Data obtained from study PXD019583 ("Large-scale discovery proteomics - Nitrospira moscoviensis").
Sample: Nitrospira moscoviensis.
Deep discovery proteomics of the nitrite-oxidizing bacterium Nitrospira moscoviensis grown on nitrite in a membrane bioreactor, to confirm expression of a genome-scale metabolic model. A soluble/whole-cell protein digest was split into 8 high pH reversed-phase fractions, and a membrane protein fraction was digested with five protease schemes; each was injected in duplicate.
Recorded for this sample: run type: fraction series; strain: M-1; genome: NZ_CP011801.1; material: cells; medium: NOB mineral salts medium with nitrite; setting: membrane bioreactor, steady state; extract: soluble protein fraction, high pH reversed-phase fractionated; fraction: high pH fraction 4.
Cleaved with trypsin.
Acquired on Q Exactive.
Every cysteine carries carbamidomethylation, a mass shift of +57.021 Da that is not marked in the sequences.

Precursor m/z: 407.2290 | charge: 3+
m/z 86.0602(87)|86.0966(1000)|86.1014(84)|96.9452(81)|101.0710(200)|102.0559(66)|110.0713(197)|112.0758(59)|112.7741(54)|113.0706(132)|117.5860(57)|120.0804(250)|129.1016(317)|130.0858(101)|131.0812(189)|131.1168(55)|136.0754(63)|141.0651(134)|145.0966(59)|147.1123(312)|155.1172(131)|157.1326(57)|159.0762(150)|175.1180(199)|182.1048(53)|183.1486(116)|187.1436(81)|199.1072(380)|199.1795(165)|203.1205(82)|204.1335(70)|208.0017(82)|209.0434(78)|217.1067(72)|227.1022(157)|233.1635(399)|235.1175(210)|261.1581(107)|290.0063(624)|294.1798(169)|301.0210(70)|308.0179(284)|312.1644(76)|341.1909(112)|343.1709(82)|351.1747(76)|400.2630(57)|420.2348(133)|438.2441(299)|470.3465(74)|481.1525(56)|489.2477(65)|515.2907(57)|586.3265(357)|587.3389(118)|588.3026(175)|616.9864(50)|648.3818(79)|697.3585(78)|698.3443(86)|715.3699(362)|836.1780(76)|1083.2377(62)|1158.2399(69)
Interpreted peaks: 147.1123: y1; 204.1335: y2; 341.1909: y3; 438.2441: y4; 648.3818: y6; 159.0762: b2; 129.1016: y1-H2O; 130.0858: y1-NH3; 420.2348: y4-H2O; 141.0651: b2-H2O; 131.0812: a2; 86.0966: immonium L/I; 101.0710: immonium Q; 110.0713: immonium H
Candidate: GTATLQPIPHGK
Assignment confidence: very high
Other possibilities: -
Calculated monoisotopic mass: 1218.6721 Da | Intensity explained: 33% | Bond coverage: 6 of 11 | Protein: TonB C-terminal domain-containing protein (NITMOv2_4545, A0A0K2GJ92) | Taxon: Nitrospira moscoviensis